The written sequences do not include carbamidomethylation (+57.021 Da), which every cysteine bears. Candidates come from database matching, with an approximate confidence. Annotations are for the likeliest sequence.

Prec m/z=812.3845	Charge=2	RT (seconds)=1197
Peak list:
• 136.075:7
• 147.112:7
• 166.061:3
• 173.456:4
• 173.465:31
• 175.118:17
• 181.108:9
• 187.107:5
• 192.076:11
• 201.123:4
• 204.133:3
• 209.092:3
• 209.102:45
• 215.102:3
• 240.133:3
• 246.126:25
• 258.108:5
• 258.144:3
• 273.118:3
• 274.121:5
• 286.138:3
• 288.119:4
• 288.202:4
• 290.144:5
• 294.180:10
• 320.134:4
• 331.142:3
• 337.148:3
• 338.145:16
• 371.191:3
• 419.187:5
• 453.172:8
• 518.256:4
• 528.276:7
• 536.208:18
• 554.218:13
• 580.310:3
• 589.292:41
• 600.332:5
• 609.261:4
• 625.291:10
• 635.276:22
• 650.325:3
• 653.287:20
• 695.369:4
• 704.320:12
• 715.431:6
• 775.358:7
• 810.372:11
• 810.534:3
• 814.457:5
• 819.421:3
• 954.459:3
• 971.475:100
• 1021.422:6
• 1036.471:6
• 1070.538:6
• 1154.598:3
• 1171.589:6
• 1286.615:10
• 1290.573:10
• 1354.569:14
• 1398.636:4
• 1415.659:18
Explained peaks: 175.118 = y1 +R; 290.144 = y2 +D; 589.292 = y5 +GEI; 704.320 = y6 +N(deam); 775.358 = y7 +A; 971.475 = y9 +PV; 1070.538 = y10 +V; 1171.589 = y11 +T; 1286.615 = y12 +D; 1415.659 = y13 +E; 209.102 = b2 +AH; 338.145 = b3 +E; 453.172 = b4 +D; 554.218 = b5 +T; 653.287 = b6 +V; 273.118 = y2-NH3; 1398.636 = y13-NH3; 320.134 = b3-H2O; 536.208 = b5-H2O; 635.276 = b6-H2O; 181.108 = a2; 625.291 = a6; 201.123 = int(TV); 286.138 = int(VAN(deam))
Leading candidate: AHEDTVPVAN(deam)GEIDR
Certainty: 0.98
PTMs: deamidation on N10 | Error: +0.5 ppm | Explained intensity: 61%

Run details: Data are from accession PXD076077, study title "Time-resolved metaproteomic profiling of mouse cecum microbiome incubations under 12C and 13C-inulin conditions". Cleaved with trypsin. These are HCD spectra acquired on Orbitrap Fusion.